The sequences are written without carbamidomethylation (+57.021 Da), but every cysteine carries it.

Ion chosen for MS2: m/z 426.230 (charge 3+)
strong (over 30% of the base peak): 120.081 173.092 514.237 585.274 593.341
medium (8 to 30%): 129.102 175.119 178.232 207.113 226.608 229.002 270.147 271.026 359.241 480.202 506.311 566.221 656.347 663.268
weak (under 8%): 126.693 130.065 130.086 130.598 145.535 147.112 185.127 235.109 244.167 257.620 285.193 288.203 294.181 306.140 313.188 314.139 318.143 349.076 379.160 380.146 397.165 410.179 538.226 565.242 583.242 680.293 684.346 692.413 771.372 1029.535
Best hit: NRQDAVSFALR, 0.99
Modifications: none; Formula: C54H89N19O17; Matched intensity: 61%; Bond coverage: 7 of 10; Neutral mass: 1275.668 Da; Residues whose order the peaks leave open: N1-D4
Interpreted peaks:
immonium F 120.081
y1 175.119
internal AL 185.127
internal SF-CO 207.113
internal SF 235.109
b4++ 257.620
y2 288.203
y3 359.241
y4 506.311
b4 514.237
b5 585.274
y5 593.341
a6 656.347
b6 684.346
y6 692.413
b7 771.372

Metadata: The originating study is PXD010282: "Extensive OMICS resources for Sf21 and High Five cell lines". Organisms in this study: Spodoptera frugiperda and Trichoplusia ni. Recorded for this sample: strain: High Five; material: cells; extract: tryptic peptides, high pH reversed-phase prefractionated; method: MaxQuant Andromeda peak list, HCD FTMS. The sample was digested using trypsin. These are deconvoluted peaks, so an ion of higher charge, the precursor included, can appear at its 1+ m/z.